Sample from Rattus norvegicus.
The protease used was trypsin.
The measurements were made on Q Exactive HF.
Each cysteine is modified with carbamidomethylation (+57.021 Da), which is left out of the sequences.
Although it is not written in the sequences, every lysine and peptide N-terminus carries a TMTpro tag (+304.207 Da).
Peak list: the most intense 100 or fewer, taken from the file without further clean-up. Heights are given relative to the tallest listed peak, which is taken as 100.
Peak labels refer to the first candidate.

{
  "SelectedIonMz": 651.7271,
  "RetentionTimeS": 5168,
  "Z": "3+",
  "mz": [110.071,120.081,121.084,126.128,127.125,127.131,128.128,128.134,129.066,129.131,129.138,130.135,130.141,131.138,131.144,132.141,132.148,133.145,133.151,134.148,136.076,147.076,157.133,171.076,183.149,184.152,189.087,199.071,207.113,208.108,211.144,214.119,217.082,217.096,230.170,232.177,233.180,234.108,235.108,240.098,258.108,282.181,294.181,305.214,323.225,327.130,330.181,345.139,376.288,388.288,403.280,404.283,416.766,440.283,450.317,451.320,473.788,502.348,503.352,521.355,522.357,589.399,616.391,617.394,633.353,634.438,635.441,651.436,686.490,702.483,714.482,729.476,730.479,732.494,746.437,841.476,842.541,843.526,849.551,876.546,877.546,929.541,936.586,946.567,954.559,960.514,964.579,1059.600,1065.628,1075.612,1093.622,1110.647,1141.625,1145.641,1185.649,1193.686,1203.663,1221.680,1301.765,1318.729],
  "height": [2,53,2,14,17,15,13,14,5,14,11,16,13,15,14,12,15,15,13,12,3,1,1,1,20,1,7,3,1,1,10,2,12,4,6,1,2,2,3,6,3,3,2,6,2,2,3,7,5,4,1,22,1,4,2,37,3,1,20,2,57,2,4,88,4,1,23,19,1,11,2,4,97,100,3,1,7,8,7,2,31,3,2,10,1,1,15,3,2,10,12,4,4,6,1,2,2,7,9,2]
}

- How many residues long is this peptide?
  The peptide has 12 residues.

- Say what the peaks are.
  120.08 is imm(F), 121.08 is imm(F) M+1, 126.13 is reporter ion, 127.13 is reporter ion, 127.13 is reporter ion, 128.13 is reporter ion, 128.13 is reporter ion, 129.13 is reporter ion, 129.14 is reporter ion, 130.14 is reporter ion, 130.14 is reporter ion, 131.14 is reporter ion, 131.14 is reporter ion, 132.14 is reporter ion, 132.15 is reporter ion, 133.15 is reporter ion, 133.15 is reporter ion, 134.15 is reporter ion, 183.15 is int PL-CO, 184.15 is int PL-CO M+1, 189.09 is int SE-CO, 199.07 is int SE-H2O, 207.11 is int FS-CO, 211.14 is int PL, 214.12 is int VN, 217.08 is int SE, 217.10 is int FS-H2O, 235.11 is int FS, 240.10 is int EQ-H2O, 258.11 is int EQ, 282.18 is int PLA, 305.21 is whole tag, 327.13 is int SEQ-H2O, 345.14 is int SEQ, 376.29 is a1, 404.28 is b1, 451.32 is y1, 503.35 is b2, 522.36 is y2, 589.40 is a3, 617.39 is b3, 635.44 is y3, 702.48 is a4, 714.48 is y4-H2O, 730.48 is b4, 732.49 is y4, 843.53 is y5-NH3, 849.55 is a5, 877.55 is b5, 936.59 is a6, 946.57 is b6-H2O, 964.58 is b6, 1059.60 is y7-NH3, 1065.63 is a7, 1075.61 is b7-H2O, 1093.62 is b7, 1193.69 is a8, 1203.66 is b8-H2O, 1221.68 is b8, 1318.73 is b9

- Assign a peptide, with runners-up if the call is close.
  * VVNLFSEQPLAK (99%)

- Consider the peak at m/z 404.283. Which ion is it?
  The annotation at m/z 404.283 is b1, which stands for the first residue (V), charge 1+.

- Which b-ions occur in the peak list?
  b1, b2, b3, b4, b5, b6, b7, b8 and b9.

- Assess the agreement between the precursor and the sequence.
  Taking 651.7270 as the calculated m/z, the error equals +0.1 ppm.